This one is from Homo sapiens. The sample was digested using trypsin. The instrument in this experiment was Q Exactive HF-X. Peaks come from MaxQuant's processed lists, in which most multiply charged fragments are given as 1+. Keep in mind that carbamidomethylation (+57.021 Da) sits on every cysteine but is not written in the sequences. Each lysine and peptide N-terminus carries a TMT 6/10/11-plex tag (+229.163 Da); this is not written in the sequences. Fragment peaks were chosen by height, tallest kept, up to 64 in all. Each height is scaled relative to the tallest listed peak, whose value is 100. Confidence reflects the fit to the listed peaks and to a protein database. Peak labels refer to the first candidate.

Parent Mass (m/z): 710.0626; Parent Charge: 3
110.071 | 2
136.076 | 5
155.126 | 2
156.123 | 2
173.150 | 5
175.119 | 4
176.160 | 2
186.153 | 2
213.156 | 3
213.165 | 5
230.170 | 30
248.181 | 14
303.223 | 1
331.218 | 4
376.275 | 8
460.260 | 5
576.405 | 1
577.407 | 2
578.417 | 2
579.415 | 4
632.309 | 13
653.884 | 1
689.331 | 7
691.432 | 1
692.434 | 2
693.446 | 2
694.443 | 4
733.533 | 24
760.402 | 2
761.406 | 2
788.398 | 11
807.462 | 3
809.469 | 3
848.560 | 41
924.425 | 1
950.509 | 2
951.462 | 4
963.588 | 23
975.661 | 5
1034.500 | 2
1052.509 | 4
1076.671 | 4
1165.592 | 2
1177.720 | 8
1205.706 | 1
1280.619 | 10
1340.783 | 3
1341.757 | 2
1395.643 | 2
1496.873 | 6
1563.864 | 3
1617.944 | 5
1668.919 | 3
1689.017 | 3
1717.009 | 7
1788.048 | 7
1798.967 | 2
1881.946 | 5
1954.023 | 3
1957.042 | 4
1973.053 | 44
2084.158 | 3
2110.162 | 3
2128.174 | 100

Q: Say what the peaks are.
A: 376.28 y1, 733.53 y2, 848.56 y3, 963.59 y4, 1076.67 y5, 1177.72 y6, 1340.78 y7, 1496.87 y9, 1668.92 y11, 331.22 b1, 460.26 b2, 632.31 b4, 689.33 b5, 788.40 b6, 951.46 b7, 1052.51 b8, 1165.59 b9, 1280.62 b10, 1395.64 b11, 1034.50 b8-H2O, 303.22 a1, 760.40 a6, 2128.17 precursor, 136.08 imm Y, 230.17 cleaved tag

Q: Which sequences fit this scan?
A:
1. TEGDGVYTLN(deam)DKK | 0.99

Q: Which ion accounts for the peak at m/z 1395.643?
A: m/z 1395.643 is due to b11, that is, the first 11 residues (TEGDGVYTLND), charge 1+.

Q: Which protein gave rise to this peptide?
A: Haptoglobin (HP, P00738), residues 60 to 72 (shared; other genes: 1).

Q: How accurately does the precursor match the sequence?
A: Calculation gives m/z 710.0629, hence an error of -0.4 ppm.

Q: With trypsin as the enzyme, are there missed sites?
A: Yes, 1; the enzyme did not cut after K12.